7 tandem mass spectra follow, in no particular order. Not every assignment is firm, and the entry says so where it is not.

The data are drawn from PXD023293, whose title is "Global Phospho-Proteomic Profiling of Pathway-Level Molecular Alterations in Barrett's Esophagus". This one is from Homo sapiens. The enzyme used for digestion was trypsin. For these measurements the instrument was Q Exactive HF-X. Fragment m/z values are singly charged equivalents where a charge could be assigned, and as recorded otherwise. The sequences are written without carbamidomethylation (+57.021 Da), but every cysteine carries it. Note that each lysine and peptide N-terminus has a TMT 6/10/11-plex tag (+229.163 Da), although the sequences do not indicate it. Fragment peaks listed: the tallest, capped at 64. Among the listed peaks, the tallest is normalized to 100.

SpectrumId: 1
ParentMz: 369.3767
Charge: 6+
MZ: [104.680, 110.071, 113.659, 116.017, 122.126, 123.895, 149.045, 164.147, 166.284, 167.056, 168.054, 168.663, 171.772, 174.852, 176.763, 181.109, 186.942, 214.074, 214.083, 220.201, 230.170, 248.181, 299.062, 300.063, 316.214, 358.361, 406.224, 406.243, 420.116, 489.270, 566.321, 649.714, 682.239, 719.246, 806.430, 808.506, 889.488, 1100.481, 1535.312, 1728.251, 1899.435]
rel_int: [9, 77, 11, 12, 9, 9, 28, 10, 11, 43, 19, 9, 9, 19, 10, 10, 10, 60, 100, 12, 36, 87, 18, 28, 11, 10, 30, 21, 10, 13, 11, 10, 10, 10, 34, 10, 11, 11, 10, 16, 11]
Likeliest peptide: no confident match

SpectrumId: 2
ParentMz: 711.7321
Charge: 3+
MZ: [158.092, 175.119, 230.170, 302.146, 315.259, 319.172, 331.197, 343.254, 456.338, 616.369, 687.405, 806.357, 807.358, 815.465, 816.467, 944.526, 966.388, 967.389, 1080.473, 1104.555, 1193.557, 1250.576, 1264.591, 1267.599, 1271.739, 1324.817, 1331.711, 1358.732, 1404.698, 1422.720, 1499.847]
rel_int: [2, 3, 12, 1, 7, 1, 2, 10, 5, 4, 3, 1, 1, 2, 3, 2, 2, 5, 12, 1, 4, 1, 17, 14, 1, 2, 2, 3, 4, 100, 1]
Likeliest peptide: not identified

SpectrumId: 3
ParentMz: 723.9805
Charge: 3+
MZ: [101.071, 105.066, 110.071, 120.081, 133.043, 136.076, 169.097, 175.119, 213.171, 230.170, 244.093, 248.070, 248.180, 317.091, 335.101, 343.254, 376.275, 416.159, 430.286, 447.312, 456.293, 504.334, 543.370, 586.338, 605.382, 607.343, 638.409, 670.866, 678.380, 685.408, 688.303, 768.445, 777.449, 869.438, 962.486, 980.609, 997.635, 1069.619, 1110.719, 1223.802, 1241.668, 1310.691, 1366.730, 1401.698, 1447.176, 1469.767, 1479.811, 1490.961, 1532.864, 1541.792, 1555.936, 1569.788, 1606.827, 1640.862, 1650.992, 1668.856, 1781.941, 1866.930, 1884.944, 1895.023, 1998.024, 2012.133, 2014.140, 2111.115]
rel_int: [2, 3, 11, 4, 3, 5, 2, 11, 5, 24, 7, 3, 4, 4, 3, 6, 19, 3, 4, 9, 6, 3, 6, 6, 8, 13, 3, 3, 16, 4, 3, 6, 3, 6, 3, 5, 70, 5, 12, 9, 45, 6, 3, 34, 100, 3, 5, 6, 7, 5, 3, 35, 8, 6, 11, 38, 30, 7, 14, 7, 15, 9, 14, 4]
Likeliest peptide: no confident match

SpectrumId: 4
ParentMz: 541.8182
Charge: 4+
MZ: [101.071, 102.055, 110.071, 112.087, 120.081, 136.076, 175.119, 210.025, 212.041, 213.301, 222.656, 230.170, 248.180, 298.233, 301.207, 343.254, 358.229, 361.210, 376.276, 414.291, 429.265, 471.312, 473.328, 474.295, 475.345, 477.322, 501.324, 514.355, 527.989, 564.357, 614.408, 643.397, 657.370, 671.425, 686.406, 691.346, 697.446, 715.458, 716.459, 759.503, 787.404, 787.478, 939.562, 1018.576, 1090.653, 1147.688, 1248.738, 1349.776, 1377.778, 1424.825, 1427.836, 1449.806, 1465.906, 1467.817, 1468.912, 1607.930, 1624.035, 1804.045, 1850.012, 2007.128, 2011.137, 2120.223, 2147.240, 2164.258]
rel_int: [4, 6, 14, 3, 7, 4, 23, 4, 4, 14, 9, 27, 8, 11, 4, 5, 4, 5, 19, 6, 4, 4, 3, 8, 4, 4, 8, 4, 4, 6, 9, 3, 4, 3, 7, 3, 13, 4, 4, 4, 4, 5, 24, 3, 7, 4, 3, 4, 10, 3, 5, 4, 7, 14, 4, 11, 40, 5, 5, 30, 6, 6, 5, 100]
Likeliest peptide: unidentified

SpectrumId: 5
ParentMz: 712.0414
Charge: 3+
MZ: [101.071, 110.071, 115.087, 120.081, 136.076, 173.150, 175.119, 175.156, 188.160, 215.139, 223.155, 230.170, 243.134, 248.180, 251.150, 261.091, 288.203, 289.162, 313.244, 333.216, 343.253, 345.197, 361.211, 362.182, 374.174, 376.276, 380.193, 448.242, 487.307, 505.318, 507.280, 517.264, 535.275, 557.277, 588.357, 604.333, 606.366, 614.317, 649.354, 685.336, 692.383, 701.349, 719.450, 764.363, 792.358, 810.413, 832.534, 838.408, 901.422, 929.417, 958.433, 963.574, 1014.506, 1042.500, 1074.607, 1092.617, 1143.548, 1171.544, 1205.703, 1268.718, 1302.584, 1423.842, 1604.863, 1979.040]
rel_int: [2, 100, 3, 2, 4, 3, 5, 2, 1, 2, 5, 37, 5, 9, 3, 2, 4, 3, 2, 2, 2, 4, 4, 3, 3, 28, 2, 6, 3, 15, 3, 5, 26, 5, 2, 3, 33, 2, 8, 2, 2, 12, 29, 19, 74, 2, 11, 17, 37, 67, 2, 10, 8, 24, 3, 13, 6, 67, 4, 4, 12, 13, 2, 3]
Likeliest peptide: no peptide assigned

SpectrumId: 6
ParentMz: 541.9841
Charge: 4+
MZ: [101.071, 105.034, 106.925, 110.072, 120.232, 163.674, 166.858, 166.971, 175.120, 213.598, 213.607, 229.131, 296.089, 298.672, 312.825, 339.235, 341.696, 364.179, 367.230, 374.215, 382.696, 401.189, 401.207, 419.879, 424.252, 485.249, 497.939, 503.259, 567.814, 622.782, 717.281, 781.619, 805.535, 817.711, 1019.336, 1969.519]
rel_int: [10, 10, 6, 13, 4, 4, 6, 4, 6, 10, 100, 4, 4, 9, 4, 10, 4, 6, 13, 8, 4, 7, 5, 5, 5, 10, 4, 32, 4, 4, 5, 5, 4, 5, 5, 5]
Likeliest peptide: unknown

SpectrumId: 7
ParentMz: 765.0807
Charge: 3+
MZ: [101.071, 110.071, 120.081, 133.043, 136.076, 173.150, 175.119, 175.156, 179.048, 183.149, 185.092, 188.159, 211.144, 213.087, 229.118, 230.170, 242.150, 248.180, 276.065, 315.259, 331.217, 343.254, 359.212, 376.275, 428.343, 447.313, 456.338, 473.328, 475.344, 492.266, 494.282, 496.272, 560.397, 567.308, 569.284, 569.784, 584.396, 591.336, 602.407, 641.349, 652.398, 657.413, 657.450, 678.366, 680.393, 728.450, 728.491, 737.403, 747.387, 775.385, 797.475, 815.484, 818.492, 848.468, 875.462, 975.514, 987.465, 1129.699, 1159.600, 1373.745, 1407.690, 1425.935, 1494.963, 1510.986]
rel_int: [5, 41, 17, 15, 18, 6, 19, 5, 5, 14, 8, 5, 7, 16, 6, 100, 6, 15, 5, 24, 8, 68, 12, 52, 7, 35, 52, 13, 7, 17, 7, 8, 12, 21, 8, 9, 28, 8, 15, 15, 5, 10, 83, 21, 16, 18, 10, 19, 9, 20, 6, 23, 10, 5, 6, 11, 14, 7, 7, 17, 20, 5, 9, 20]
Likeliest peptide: no reliable match